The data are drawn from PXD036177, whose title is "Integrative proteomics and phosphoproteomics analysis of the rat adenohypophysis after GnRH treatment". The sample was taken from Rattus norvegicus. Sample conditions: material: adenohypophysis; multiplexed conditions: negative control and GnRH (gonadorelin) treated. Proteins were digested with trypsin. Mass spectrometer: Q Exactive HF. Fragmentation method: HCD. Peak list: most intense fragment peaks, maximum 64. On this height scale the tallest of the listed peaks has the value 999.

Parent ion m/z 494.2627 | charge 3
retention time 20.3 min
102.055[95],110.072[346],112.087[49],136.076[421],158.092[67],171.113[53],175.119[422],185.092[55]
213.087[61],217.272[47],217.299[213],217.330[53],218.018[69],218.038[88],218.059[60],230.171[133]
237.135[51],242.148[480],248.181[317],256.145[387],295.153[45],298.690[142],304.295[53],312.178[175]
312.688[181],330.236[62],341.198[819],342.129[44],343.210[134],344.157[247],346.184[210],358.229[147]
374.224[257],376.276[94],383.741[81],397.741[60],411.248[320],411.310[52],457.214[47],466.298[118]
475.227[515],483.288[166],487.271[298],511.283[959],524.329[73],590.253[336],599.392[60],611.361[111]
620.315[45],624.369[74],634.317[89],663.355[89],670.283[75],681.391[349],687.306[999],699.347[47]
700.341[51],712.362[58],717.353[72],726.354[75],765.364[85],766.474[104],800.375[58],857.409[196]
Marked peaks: 175.119 = y1 | 346.184 = y3 | 475.227 = y4 | 590.253 = y5 | 687.306 = y6 | 344.157 = y6++ | 857.409 = y8 | 374.224 = b2 | 511.283 = b3 | 256.145 = b3++ | 624.369 = b4 | 312.688 = b4++ | 681.391 = b5 | 341.198 = b5++ | 397.741 = b6++ | 158.092 = y1-NH3 | 457.214 = y4-H2O | 670.283 = y6-NH3 | 483.288 = a3 | 171.113 = internal LG | 185.092 = internal PD-CO | 213.087 = internal PD | 342.129 = internal PDE | 102.055 = immonium E | 110.072 = immonium H | 112.087 = immonium R-NH3 | 230.171 = intact tag
Possible identities:
  (tmt)-SGHLGLPDEGNR (secure, 99%)
PTMs: a TMT 6/10/11-plex tag on the N-terminus; Theoretical neutral mass: 1479.7633 Da; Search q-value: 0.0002; Observed mass: 1479.766 Da; Order not shown by the fragments: S1-G2, G10-N11